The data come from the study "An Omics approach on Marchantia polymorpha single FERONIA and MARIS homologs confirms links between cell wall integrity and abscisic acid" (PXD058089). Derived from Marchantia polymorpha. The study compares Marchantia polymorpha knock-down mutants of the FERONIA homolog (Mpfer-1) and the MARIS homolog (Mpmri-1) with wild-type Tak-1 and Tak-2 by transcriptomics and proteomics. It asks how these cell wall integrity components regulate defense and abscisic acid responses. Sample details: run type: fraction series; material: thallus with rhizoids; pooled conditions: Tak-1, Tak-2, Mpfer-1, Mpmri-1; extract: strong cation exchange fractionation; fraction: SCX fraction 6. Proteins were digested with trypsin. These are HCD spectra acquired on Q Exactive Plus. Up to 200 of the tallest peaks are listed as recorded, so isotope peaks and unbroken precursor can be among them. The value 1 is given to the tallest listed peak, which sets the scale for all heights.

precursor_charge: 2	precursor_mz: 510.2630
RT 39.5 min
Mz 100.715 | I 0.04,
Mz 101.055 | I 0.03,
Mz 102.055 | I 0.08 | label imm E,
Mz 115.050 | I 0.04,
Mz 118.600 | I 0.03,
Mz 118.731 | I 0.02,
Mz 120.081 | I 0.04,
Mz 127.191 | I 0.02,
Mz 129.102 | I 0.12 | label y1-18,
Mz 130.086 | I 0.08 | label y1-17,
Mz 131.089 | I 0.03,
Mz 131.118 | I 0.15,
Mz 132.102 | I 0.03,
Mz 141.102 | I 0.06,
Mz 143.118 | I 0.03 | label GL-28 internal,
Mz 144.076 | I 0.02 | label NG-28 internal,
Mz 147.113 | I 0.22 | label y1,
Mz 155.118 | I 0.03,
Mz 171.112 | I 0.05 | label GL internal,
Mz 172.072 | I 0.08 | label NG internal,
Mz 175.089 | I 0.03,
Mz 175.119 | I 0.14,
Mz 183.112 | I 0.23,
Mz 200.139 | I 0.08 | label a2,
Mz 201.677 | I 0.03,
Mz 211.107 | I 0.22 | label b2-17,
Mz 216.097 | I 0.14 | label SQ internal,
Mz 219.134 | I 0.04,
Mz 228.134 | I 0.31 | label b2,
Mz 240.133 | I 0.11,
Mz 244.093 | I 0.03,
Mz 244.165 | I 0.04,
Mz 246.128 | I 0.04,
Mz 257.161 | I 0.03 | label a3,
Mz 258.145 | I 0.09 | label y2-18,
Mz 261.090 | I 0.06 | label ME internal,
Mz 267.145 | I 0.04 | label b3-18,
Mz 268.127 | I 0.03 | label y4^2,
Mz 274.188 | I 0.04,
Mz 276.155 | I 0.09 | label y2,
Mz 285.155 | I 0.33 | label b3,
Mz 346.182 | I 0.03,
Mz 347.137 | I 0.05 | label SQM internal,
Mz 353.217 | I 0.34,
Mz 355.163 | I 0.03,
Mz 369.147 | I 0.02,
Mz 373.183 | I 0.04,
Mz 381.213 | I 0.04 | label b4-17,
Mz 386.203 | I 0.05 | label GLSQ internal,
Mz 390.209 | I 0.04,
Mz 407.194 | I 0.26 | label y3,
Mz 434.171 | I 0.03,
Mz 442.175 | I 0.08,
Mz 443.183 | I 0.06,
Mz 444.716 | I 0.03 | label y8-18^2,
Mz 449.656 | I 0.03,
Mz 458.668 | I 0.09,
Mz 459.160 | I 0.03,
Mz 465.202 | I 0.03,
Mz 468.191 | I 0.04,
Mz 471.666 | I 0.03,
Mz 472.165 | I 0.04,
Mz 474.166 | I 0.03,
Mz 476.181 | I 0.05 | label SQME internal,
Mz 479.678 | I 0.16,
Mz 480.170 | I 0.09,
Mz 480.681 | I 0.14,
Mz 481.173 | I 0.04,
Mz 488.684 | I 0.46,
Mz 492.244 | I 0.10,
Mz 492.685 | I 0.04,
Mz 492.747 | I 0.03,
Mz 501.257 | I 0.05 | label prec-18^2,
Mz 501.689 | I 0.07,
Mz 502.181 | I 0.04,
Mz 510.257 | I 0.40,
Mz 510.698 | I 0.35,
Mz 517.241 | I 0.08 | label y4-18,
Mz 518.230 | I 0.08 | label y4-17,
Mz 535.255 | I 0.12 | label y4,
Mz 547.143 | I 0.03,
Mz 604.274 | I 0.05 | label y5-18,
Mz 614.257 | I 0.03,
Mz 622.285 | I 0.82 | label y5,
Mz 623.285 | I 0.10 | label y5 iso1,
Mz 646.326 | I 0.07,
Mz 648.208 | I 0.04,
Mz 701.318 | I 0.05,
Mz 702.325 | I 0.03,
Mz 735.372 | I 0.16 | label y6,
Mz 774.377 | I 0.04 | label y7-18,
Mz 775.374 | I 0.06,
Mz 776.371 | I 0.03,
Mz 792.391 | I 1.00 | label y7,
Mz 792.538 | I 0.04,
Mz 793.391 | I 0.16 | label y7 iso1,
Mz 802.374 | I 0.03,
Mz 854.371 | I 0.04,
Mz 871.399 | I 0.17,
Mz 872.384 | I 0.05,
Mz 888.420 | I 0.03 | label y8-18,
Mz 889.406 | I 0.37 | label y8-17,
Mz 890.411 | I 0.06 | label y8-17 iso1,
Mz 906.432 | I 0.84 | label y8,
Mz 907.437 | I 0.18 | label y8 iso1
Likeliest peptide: INGLSQMEK
Match confidence: 99%
Modified residues: none
Theoretical neutral mass: 1018.5117 Da
Error: -0.3 ppm
Share of listed intensity explained: 58%
Backbone bonds with an ion: 8 of 8
Taxon: Marchantia polymorpha
Residues the ladder does not order: none